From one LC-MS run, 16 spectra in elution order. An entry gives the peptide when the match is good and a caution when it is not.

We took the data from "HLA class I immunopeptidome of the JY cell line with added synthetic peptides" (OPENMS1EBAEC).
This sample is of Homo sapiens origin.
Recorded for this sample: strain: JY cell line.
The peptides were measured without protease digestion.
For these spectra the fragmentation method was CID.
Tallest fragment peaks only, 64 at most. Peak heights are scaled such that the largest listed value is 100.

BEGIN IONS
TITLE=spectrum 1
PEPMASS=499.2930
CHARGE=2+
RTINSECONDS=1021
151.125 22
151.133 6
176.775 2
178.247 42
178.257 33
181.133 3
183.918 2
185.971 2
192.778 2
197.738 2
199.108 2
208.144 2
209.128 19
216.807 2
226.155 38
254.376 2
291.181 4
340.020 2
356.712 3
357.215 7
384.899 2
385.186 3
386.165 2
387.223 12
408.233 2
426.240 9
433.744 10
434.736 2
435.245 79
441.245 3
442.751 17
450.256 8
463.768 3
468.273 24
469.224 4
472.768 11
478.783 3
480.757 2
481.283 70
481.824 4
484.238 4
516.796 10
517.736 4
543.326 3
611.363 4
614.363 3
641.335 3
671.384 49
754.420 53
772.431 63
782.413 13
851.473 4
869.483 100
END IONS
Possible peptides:
1. KPTGARPSAL (confidence 0.99)
Stretches of unproven order: P7-A9
Assignments:
199.108  int PT
208.144  b2-H2O
209.128  b2-NH3
226.155  b2
387.223  y4
426.240  y9-H2O++
433.744  b9++
435.245  y9++
543.326  y5
611.363  b6
614.363  y6
671.384  y7
754.420  y8-H2O
772.431  y8
851.473  y9-H2O
869.483  y9

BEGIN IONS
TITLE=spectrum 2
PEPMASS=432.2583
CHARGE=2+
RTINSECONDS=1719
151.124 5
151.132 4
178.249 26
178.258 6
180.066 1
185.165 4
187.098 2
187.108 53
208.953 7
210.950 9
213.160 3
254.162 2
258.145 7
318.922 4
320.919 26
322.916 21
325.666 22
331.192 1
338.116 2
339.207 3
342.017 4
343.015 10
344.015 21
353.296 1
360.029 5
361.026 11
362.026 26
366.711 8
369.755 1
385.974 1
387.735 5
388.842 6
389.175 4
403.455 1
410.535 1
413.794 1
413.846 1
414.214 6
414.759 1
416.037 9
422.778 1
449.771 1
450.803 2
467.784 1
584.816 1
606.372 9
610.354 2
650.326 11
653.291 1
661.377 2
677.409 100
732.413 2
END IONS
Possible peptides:
1. RPAPALAPA (confidence 0.70)
2. other (confidence 0.30)
Assignments:
187.108  y2
254.162  b2
258.145  y3
339.207  b7++
387.735  b8++
606.372  b6
610.354  y7
677.409  b7

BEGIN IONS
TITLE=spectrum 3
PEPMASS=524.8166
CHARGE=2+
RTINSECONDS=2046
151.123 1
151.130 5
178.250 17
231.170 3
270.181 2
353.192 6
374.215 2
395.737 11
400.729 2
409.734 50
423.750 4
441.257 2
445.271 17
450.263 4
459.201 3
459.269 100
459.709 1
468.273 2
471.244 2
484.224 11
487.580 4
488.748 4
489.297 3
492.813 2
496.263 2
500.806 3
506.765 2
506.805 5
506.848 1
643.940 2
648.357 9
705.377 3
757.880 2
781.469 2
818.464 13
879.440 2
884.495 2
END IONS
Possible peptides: no reliable match

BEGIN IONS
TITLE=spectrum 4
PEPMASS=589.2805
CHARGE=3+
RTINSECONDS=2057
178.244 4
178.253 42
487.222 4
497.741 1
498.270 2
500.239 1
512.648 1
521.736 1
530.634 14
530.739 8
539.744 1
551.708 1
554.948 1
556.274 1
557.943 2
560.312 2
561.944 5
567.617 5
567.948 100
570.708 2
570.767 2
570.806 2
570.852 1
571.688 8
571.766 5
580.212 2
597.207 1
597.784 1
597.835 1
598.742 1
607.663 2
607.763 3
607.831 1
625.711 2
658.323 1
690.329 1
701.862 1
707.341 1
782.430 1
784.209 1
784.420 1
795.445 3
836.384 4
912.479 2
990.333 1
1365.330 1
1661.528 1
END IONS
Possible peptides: not identified

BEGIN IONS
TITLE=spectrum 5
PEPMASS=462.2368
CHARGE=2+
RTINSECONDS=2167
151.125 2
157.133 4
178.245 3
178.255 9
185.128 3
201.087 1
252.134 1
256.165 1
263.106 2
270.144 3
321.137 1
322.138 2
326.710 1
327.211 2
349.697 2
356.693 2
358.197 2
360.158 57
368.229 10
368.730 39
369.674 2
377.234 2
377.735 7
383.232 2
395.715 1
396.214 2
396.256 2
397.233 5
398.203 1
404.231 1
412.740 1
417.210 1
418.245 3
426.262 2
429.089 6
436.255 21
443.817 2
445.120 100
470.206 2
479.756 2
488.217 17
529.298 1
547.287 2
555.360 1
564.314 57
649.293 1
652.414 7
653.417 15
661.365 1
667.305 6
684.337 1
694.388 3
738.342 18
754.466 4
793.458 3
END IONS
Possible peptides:
1. APAPVQPPM(+15.99) (confidence 0.95)
Stretches of unproven order: A1-A3, P4-V5, P8-M9
Assignments:
263.106  y2
360.158  y3
418.245  b5-H2O
436.255  b5
470.206  y4-H2O
488.217  y4
547.287  b6-NH3
564.314  b6
661.365  b7
667.305  y6-NH3
684.337  y6
738.342  y7-NH3

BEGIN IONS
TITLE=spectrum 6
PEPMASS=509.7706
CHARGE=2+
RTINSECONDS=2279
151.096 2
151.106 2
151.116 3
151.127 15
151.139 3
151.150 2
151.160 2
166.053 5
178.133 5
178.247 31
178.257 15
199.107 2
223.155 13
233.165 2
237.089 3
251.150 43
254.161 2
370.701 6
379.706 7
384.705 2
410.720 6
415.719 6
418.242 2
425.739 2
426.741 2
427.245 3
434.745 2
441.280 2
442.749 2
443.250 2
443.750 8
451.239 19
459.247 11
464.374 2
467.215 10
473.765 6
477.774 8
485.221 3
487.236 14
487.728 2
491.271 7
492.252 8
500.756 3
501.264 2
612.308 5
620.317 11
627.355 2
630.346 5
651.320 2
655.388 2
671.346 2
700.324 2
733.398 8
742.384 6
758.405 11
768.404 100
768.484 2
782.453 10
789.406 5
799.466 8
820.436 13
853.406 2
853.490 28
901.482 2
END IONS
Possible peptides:
1. TPSIRNLAM(+15.99) (confidence 0.99)
Stretches of unproven order: R5-L7
Assignments:
166.053  y1
199.107  b2
237.089  y2
410.720  y7++
418.242  b8-H2O++
427.245  b8++
459.247  y8++
477.774  precursor-CH4SO++
501.264  precursor-NH3++
620.317  y5
733.398  y6
782.453  b7
820.436  y7
853.490  b8

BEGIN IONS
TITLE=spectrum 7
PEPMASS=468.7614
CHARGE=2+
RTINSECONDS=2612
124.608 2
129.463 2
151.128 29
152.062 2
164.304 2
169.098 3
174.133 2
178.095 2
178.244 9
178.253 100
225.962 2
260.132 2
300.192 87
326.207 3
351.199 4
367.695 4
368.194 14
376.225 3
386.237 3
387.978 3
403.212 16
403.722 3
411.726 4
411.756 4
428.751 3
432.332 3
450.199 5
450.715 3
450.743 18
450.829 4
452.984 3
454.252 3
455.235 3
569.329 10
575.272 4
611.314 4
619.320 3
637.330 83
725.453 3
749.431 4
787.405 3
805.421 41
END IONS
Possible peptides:
1. APAQTPAPAL (confidence 0.90)
Stretches of unproven order: A1-P2, A3-Q4, T5-A7, P8-A9
Assignments:
169.098  b2
300.192  y3
368.194  b4
569.329  y6
619.320  b7-H2O
637.330  b7
787.405  b9-H2O
805.421  b9

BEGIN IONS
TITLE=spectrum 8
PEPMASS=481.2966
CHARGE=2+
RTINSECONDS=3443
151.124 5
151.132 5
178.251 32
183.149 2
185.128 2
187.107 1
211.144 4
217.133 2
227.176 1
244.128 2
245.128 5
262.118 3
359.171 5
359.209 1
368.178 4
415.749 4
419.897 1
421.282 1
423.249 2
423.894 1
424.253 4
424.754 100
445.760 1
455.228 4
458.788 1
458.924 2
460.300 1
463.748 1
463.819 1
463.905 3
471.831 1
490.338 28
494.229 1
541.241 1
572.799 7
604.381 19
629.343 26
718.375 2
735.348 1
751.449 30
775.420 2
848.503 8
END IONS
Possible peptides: unknown

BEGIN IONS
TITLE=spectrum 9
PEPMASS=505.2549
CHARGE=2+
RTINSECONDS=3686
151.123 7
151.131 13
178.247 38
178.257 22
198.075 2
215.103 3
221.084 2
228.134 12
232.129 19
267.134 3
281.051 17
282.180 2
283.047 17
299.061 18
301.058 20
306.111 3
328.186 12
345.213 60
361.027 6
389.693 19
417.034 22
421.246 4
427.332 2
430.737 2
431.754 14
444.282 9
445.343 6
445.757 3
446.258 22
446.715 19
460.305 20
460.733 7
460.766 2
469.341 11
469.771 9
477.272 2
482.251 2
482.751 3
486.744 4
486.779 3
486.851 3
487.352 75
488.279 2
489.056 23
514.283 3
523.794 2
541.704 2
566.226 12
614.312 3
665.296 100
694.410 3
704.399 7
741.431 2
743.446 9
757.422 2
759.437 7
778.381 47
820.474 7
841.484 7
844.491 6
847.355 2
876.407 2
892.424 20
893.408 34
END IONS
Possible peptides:
1. SM(+15.99)APYVLNV (confidence 0.99)
Stretches of unproven order: S1-A3, P4-Y5
Assignments:
215.103  y2-NH3
232.129  y2
306.111  b3
328.186  y3-NH3
345.213  y3
444.282  y4
566.226  b5
665.296  b6
704.399  y6
778.381  b7
892.424  b8
Probable second peptide in the scan: APFSKVITF (2+), giving y2 267.134, y6 694.410, b7 743.446, y7 841.484, b8 844.491

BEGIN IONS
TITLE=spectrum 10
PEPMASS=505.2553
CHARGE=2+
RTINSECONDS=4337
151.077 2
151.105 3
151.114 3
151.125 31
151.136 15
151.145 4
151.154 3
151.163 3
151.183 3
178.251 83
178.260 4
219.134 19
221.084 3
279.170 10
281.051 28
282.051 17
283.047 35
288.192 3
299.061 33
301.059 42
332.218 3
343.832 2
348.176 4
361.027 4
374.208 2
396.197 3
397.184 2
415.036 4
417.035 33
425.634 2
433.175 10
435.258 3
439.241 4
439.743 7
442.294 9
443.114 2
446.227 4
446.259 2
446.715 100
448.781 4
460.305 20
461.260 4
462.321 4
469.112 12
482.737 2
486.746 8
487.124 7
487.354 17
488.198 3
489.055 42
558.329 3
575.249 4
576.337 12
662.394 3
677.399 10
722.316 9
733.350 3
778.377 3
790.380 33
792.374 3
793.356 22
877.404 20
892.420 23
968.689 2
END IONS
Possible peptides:
1. NM(+15.99)AELFAVV (confidence 0.90)
Stretches of unproven order: N1-L5
Assignments:
288.192  y3
435.258  y4
575.249  b5
722.316  b6
793.356  b7
892.420  b8

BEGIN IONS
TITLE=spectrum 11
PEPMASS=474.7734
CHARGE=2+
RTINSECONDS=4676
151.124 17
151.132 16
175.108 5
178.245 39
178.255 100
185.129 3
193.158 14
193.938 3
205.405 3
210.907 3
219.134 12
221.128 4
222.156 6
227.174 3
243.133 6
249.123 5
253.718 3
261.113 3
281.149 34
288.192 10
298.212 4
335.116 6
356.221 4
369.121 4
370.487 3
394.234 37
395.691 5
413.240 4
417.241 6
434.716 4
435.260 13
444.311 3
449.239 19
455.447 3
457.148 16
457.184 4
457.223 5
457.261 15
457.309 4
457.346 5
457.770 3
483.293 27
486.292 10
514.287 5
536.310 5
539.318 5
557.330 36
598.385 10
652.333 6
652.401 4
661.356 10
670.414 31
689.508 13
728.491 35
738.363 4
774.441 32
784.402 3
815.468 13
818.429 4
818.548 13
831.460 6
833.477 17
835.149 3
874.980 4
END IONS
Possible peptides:
1. ILADTFIGV (confidence 0.90)
Stretches of unproven order: none
Assignments:
175.108  y2
227.174  b2
288.192  y3
298.212  b3
413.240  b4
435.260  y4
486.292  a5
514.287  b5
536.310  y5
661.356  b6
774.441  b7
831.460  b8

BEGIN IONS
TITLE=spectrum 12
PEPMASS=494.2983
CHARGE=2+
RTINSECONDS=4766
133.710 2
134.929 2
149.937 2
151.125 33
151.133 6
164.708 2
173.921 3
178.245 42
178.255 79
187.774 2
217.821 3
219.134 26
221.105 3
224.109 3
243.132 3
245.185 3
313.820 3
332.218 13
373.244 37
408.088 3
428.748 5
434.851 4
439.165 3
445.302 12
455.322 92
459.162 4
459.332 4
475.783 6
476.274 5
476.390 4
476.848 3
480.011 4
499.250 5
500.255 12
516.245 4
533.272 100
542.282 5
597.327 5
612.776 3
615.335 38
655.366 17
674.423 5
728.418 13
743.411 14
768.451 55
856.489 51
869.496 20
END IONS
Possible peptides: not identified

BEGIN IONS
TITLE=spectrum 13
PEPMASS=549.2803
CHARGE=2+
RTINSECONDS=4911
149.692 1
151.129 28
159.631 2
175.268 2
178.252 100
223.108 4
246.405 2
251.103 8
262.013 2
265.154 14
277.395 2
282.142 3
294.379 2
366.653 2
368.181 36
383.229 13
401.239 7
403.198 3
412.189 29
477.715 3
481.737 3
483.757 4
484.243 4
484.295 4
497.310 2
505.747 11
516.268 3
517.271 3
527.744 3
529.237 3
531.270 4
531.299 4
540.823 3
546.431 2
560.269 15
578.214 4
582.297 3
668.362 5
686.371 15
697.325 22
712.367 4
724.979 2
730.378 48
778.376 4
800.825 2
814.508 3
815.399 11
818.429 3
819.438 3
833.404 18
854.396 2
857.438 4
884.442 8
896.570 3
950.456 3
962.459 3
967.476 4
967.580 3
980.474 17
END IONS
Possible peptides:
1. SLTVDGIM(+15.99)FV (confidence 0.99)
Stretches of unproven order: S1-V4, G6-I7
Assignments:
265.154  y2
383.229  b4-H2O
401.239  b4
412.189  y3
516.268  b5
582.297  y5
668.362  b7-H2O
686.371  b7
697.325  y6
778.376  y7-H2O
815.399  b8-H2O
833.404  b8
962.459  b9-H2O
980.474  b9

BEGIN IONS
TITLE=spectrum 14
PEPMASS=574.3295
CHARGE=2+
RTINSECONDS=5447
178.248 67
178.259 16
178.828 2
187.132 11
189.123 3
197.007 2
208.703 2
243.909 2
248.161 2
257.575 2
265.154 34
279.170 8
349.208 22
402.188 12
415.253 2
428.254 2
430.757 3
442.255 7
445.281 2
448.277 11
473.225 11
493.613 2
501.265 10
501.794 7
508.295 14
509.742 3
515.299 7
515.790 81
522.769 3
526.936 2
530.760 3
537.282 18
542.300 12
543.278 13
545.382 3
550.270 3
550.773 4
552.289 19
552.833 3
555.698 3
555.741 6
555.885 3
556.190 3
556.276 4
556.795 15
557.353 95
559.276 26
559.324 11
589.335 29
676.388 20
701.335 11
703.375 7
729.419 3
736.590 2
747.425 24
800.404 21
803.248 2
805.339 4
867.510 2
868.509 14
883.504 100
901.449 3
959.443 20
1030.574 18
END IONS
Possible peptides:
1. ILFANPNIFV (confidence 0.90)
Stretches of unproven order: I1-A4, P6-I8
Assignments:
265.154  y2
445.281  b4
542.300  b5-NH3
559.324  b5
589.335  y5
703.375  y6
883.504  b8
1030.574  b9

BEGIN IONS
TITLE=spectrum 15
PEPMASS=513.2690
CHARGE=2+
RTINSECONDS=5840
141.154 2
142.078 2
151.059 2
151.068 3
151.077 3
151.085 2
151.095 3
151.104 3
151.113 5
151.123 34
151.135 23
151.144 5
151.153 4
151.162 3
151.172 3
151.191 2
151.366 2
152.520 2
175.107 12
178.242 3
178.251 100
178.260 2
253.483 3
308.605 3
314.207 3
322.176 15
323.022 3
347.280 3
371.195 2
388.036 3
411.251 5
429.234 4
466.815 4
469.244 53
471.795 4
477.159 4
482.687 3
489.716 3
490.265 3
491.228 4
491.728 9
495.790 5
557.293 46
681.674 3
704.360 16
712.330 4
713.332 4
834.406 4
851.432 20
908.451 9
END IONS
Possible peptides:
1. SLIDQFFGV (confidence 0.99)
Stretches of unproven order: S1-I3
Assignments:
175.107  y2
314.207  b3
322.176  y3
429.234  b4
469.244  y4
557.293  b5
704.360  b6
712.330  y6
834.406  b7-NH3
851.432  b7
908.451  b8

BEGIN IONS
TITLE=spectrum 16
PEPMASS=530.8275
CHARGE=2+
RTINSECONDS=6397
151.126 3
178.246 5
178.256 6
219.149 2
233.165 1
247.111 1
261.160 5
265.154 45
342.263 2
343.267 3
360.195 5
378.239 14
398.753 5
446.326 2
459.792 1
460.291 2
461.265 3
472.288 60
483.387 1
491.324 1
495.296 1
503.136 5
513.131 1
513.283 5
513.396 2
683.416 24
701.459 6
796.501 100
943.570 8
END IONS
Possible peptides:
1. M(+15.99)VLPLLIFV (confidence 0.99)
Stretches of unproven order: M1-V2, P4-L5
Assignments:
233.165  int IF-CO
247.111  b2
261.160  int IF
265.154  y2
360.195  b3
378.239  y3
491.324  y4
683.416  b6
701.459  y6
796.501  b7
943.570  b8